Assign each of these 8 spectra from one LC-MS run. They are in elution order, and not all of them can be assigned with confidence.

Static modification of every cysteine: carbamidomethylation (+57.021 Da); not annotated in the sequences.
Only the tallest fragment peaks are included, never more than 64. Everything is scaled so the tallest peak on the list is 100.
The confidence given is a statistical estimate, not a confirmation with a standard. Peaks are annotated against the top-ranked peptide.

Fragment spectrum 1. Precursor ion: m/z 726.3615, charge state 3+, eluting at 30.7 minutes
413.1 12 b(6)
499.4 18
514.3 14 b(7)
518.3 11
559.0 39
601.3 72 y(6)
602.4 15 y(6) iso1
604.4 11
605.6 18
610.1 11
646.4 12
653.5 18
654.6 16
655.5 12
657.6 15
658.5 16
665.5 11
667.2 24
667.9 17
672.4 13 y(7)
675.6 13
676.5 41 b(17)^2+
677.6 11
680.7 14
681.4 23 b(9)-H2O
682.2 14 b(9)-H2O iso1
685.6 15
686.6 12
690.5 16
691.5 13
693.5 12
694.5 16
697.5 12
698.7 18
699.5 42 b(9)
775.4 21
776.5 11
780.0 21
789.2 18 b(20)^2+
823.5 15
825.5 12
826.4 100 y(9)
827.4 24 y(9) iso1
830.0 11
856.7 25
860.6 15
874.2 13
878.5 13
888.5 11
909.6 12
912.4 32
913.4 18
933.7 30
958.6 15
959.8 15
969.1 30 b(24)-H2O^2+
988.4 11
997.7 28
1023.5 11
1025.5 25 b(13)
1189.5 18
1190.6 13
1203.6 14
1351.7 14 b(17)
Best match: GAAAAATGQPGTAPAGTPGAPPLAGM[Oxidation] (90%)
Theoretical neutral mass: 2176.0583 Da; Error: +2.0 ppm; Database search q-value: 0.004; Source protein: Transcription intermediary factor 1-beta (TRIM28, Q13263); Neutral mass: 2176.063 Da

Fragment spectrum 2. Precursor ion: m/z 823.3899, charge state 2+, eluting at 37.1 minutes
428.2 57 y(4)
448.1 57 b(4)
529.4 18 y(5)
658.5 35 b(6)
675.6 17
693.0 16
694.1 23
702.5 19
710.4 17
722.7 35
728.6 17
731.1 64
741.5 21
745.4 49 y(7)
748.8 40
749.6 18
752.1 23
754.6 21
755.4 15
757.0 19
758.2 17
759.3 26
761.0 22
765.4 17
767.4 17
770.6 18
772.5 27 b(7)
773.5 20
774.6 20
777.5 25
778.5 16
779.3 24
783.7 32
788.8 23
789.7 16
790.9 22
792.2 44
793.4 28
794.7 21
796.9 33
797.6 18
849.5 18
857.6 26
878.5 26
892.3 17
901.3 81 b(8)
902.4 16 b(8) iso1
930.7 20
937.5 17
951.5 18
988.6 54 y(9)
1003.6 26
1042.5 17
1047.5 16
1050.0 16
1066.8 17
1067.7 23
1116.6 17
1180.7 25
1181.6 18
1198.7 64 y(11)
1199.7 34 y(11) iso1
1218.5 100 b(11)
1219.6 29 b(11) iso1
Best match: FDGQPINETDTPAQL (80%); other (20%)
Neutral mass: 1644.765 Da

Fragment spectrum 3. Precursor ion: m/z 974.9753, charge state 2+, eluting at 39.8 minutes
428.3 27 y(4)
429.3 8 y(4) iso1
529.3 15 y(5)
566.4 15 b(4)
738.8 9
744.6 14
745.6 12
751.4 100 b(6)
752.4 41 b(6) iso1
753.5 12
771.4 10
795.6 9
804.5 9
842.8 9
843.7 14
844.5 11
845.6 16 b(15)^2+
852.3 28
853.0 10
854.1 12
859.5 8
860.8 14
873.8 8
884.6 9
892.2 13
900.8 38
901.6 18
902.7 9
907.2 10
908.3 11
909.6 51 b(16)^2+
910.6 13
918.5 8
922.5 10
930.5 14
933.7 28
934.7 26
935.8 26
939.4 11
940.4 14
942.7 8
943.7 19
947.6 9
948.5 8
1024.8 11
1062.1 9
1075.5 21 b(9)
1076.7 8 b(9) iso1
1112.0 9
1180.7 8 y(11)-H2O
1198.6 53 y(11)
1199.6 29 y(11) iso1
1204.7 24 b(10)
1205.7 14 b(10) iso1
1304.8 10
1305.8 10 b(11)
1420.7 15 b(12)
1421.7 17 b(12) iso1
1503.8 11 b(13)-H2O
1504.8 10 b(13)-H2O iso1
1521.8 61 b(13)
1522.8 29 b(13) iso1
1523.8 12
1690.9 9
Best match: FRFDGQPINETDTPAQL (99%)
Theoretical neutral mass: 1947.9327 Da; Error: +1.7 ppm; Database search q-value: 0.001; Neutral mass: 1947.936 Da

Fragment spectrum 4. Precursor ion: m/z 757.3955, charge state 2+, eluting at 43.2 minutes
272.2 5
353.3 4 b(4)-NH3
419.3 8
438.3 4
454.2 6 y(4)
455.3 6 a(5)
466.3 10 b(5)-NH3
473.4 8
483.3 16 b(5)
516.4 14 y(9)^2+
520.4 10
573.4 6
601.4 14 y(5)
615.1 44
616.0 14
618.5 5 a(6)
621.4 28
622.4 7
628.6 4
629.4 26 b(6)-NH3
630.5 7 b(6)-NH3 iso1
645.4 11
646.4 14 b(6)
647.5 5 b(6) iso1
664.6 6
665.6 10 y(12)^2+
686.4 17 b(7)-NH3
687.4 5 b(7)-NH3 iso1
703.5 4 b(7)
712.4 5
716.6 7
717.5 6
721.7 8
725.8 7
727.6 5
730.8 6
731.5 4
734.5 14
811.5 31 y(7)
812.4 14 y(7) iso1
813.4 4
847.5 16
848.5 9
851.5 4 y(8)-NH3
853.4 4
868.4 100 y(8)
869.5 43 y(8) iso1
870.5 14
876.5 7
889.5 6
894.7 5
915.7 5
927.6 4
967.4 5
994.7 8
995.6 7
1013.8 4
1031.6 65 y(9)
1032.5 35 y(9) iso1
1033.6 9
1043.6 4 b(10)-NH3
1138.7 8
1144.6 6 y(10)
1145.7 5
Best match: AIANLYGPLM[Oxidation]ALNH (99%)
Theoretical neutral mass: 1512.7759 Da; Error: +0.4 ppm; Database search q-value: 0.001; Source protein: Ran GTPase-activating protein 1 (RANGAP1, P46060); Neutral mass: 1512.776 Da

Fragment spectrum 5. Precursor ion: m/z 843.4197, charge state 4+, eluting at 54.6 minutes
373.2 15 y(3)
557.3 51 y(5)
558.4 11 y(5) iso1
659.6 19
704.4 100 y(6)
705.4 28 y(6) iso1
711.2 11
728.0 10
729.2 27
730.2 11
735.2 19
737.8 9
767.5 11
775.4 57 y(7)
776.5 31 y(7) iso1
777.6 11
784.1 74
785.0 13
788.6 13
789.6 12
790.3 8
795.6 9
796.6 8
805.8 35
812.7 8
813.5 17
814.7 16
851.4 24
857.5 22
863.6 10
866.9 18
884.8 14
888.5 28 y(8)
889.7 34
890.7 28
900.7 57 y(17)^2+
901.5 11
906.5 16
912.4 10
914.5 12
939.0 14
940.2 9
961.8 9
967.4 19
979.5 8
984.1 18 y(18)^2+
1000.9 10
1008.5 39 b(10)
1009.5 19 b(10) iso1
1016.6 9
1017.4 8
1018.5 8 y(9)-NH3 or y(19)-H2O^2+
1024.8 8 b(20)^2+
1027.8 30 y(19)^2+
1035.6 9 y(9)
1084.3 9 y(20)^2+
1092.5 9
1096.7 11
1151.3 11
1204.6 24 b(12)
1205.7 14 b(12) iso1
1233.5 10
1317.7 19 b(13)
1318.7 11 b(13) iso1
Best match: ILDPNTGEPAPVLSS[Phospho]PPPADVSTFLAFPSPEK (80%); ILDPNTGEPAPVLS[Phospho]SPPPADVSTFLAFPSPEK (5%)
Source protein: Ran GTPase-activating protein 1 (RANGAP1, P46060); Neutral mass: 3369.650 Da

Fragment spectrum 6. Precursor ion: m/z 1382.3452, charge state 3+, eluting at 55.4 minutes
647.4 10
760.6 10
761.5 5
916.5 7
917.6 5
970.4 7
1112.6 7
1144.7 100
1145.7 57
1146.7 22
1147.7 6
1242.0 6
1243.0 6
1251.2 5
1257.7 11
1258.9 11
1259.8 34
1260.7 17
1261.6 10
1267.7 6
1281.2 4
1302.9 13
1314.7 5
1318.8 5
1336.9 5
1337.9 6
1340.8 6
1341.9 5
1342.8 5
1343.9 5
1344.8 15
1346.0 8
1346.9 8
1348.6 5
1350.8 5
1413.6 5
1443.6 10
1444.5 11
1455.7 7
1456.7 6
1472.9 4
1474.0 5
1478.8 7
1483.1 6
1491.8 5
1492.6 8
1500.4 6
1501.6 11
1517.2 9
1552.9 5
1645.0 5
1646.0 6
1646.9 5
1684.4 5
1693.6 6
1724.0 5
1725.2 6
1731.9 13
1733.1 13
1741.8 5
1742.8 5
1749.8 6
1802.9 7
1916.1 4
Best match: no confident match
Neutral mass: 4144.014 Da

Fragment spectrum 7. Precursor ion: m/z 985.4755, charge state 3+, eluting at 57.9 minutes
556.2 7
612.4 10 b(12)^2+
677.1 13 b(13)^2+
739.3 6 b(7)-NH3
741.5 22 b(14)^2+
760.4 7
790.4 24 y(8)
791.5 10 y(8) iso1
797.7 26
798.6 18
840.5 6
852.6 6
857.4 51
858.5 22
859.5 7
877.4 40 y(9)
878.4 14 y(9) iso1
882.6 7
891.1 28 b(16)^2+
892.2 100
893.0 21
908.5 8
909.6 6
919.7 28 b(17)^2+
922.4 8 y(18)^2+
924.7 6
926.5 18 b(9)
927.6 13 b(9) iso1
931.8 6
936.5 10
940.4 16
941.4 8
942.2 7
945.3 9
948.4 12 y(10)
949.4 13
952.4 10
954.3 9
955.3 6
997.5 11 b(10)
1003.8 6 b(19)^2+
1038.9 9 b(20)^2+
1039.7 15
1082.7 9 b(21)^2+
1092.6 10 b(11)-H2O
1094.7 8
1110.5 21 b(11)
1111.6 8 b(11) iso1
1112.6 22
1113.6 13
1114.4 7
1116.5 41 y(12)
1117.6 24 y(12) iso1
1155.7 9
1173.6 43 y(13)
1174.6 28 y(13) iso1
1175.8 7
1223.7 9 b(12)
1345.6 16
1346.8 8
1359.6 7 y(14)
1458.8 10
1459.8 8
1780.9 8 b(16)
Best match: QPQSGEEAVALLEELWGPAASPDGSSATR via the M+1 peak (90%)
Theoretical neutral mass: 2952.4101 Da; Source protein: Zinc finger protein 444 (ZNF444, Q8N0Y2); Neutral mass: 2953.405 Da (M+1 peak)

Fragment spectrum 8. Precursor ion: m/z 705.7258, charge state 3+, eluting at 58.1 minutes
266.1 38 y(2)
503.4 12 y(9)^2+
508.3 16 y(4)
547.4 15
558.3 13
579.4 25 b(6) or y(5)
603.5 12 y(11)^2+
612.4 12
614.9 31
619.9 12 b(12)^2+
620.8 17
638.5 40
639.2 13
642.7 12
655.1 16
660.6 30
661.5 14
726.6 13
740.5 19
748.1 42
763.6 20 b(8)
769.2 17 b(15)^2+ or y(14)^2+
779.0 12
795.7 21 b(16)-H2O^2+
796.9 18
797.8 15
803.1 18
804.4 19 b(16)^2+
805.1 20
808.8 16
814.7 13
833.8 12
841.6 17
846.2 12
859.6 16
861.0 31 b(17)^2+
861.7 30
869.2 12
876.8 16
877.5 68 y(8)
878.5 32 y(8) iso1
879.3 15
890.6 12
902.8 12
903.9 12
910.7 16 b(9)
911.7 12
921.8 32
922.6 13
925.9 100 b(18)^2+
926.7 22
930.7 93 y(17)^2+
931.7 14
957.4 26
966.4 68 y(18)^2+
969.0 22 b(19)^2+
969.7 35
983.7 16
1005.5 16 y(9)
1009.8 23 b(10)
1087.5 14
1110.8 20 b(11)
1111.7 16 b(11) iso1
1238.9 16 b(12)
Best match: ALAPLLLAFVTKPNSALESC (99%)
Theoretical neutral mass: 2114.1446 Da; Error: +5.2 ppm; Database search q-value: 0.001; Source protein: Ran GTPase-activating protein 1 (RANGAP1, P46060); Neutral mass: 2114.156 Da

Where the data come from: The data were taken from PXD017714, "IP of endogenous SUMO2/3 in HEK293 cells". The sample material stems from Homo sapiens. The study identifies endogenously SUMO2/3-modified proteins in HEK293 cells with tetracycline-induced BirA*-glucocorticoid receptor expression. Cells were treated with dexamethasone or ethanol vehicle, combined with heat shock (43 °C) or normal temperature (37 °C), in two biological replicates, and a normal IgG immunoprecipitation served as control. NEM-treated cells lysed under denaturing conditions, SUMO2/3 immunoprecipitation with peptide elution, TCA precipitation, reduction/alkylation, trypsin digestion, C18 cleanup; label-free nanoLC-MS/MS (60 min C18 gradient) on LTQ Orbitrap Elite, data-dependent acquisition. Recorded for this sample: strain: HEK293 Flp-In T-REx; material: cells; genotype: tetracycline-inducible BirA*-glucocorticoid receptor (wild type GR); treatment: vehicle (ethanol); time: 2 h; temperature: 37 °C (no heat shock); extract: SUMO2/3 immunoprecipitation. Peptides were generated by digestion with trypsin. MS/MS on LTQ Orbitrap Elite, fragmentation by CID. Expect fragment mass errors of up to 0.5 m/z.